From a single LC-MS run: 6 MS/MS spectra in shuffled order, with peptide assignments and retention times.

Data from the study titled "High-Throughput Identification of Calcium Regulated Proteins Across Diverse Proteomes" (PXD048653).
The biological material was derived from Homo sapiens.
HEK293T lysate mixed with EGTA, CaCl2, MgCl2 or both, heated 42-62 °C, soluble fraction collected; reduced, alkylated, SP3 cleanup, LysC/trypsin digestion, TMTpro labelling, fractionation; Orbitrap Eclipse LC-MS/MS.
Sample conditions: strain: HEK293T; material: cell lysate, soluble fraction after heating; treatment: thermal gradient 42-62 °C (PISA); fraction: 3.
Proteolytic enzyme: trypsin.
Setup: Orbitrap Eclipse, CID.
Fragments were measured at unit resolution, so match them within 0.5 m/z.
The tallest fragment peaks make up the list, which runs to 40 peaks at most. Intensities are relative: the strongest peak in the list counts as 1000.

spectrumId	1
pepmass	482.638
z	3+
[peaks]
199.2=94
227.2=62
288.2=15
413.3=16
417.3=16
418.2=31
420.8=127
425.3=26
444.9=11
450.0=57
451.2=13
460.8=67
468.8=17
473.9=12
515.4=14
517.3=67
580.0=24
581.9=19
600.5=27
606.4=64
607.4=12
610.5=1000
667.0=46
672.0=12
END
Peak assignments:
m/z 425.3: y4++
m/z 460.8: y5++ +A
m/z 517.3: y6++ +L
m/z 610.5: y8++ +GE
m/z 667.0: y9++ +I
m/z 227.2: b2 +LI
m/z 580.0: b8++
m/z 199.2: a2
Ranked matches:
* LIGELAK(+304.21)EIR, probability 0.99
Retention time: 57.1 min

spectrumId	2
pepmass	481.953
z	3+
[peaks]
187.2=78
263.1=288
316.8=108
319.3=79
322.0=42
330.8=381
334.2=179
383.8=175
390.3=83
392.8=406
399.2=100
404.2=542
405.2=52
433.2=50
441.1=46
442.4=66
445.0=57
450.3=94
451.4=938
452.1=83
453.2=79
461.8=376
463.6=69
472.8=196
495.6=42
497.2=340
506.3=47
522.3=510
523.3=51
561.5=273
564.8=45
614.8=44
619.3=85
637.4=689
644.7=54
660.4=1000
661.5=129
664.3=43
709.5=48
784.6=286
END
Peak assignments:
m/z 451.4: y1 +K(+304.21)
m/z 522.3: y2 +A
m/z 637.4: y3 +D
m/z 319.3: y3++
m/z 784.6: y4 +F
m/z 392.8: y4++
m/z 442.4: y5++ +V
m/z 506.3: y6++ +Q
m/z 561.5: b2 +(+304.21)-QQ
m/z 660.4: b3 +V
m/z 404.2: b4++ +F
m/z 461.8: b5++ +D
m/z 497.2: b6++ +A
m/z 619.3: y3-H2O
m/z 383.8: y4-H2O++
m/z 523.3: y2 13C
m/z 661.5: b3 13C
Ranked matches:
* (+304.21)-QQVFDAK(+304.21), probability 0.99
Retention time: 41.4 min

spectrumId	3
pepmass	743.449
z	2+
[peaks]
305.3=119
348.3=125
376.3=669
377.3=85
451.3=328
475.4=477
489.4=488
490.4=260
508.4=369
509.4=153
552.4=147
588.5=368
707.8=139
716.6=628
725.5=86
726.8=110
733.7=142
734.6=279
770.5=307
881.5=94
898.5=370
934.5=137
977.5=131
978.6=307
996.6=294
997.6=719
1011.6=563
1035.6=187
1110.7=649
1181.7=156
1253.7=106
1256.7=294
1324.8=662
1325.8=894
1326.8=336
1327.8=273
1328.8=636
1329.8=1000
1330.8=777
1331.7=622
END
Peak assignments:
m/z 451.3: y1 +K(+304.21)
m/z 552.4: y2 +T
m/z 770.5: y3 +W(+31.99)
m/z 898.5: y4 +Q
m/z 1011.6: y5 +L
m/z 1110.7: y6 +V
m/z 376.3: b1 +(+304.21)-A
m/z 475.4: b2 +V
m/z 588.5: b3 +L
m/z 716.6: b4 +Q
m/z 934.5: b5 +W(+31.99)
m/z 1035.6: b6 +T
m/z 881.5: y4-NH3
m/z 348.3: a1
m/z 734.6: prec-H2O++
m/z 377.3: b1 13C
Ranked matches:
* (+304.21)-AVLQW(+31.99)TK(+304.21), probability 0.90
Retention time: 73.0 min

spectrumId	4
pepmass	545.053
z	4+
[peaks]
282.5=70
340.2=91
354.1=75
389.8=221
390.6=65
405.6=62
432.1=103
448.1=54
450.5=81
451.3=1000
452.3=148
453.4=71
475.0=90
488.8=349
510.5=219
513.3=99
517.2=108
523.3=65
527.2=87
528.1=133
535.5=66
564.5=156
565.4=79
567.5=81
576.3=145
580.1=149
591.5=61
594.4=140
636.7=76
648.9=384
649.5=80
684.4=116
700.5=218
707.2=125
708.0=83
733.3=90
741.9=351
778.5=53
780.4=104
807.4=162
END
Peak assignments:
m/z 451.3: y1 +K(+304.21)
m/z 564.5: y2 +L
m/z 580.1: y7++
m/z 636.7: y8++ +L
m/z 700.5: y9++ +Q
m/z 523.3: b1 +(+304.21)-W(+31.99)
m/z 594.4: b2 +A
m/z 778.5: b4 +IA
m/z 510.5: b6++ +QL
m/z 567.5: b7++ +N
m/z 648.9: b8++ +Y
m/z 684.4: b9++ +A
m/z 741.9: b10++ +D
m/z 807.4: b11++ +M
m/z 576.3: b2-H2O
m/z 452.3: y1 13C
m/z 565.4: y2 13C
Ranked matches:
* (+304.21)-W(+31.99)AIAQLNYADMLK(+304.21), probability 0.90
Retention time: 155.3 min

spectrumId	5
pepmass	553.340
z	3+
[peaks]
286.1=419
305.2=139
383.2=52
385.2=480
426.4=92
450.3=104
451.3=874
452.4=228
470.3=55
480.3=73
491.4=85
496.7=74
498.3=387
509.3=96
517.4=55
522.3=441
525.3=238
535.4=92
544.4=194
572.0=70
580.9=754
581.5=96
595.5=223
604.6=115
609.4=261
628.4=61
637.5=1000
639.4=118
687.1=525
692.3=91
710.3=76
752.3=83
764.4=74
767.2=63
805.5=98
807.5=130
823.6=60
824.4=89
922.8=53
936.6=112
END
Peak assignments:
m/z 451.3: y1 +K(+304.21)
m/z 522.3: y2 +A
m/z 609.4: y3 +S
m/z 305.2: y3++
m/z 426.4: y5++ +EL
m/z 580.9: y8++ +PLV
m/z 637.5: y9++ +I
m/z 687.1: y10++ +V
m/z 286.1: b3 +DGL
m/z 385.2: b4 +V
m/z 498.3: b5 +I
m/z 807.5: b8 +PLV
m/z 936.6: b9 +E
m/z 525.3: b10++ +L
m/z 604.6: b12++ +SA
m/z 572.0: y8-H2O++
m/z 628.4: y9-H2O++
m/z 480.3: b5-H2O
m/z 470.3: a5
m/z 595.5: b12-H2O++ or b6
m/z 452.4: y1 13C
Ranked matches:
* DGLVIPLVELSAK(+304.21), probability 0.99
Retention time: 154.8 min

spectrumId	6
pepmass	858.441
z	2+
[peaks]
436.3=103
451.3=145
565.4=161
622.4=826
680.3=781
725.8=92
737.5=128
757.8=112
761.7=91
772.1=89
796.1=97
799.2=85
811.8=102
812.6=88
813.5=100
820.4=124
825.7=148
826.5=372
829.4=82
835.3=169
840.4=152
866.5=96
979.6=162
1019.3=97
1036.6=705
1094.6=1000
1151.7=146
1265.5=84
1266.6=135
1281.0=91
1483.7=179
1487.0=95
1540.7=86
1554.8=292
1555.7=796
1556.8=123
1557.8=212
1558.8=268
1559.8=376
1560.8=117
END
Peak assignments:
m/z 451.3: y1 +K(+304.21)
m/z 622.4: y3 +GN
m/z 1036.6: y7
m/z 1151.7: y8 +D
m/z 436.3: b1 +(+304.21)-M
m/z 680.3: b3 +ED
m/z 866.5: b5 +GE
m/z 1094.6: b7 +ID
m/z 1265.5: b9 +GN
m/z 565.4: b2 or y2
m/z 737.5: y4 or b4
m/z 979.6: y6 or b6
Ranked matches:
* (+304.21)-MEDGEIDGNK(+304.21), probability 0.99
Retention time: 37.1 min